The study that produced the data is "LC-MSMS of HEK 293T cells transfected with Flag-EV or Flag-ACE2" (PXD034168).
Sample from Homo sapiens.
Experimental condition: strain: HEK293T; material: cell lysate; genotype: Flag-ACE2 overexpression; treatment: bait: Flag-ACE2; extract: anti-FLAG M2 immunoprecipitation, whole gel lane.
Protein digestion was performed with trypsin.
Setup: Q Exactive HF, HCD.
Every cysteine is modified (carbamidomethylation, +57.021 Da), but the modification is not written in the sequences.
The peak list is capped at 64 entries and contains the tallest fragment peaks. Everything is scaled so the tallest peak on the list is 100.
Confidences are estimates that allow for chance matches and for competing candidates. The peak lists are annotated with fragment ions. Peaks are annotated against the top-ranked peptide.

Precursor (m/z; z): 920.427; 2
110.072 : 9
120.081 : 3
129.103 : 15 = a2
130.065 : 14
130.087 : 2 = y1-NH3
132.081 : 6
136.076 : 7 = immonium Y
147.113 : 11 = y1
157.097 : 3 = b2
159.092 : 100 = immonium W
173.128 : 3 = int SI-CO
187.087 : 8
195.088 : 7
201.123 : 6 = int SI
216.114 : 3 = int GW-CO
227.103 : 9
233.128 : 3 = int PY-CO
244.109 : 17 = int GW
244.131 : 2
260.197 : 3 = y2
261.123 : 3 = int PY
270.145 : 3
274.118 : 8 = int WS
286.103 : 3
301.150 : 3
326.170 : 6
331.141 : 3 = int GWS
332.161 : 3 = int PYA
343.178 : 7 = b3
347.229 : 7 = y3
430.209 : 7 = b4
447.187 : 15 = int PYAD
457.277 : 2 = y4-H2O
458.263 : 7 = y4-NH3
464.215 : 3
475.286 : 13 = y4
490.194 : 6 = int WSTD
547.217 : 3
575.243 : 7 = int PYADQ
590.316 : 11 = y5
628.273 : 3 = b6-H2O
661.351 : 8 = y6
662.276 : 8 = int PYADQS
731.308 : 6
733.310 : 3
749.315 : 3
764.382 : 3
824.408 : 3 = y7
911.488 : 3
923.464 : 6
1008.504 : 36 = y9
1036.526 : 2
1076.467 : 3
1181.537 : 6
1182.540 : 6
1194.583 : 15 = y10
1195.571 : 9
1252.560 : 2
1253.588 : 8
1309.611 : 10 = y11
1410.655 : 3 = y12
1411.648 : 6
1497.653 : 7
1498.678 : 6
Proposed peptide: VGWSTDWSPYADQSIK
Posterior probability: 99%
Modifications: none; Formula: C84H118N20O27; Share of listed intensity explained: 70%; Measured neutral mass: 1838.839 Da; Termini: one end was not made by the enzyme; Residues the ladder does not order: V1-G2, S8-P9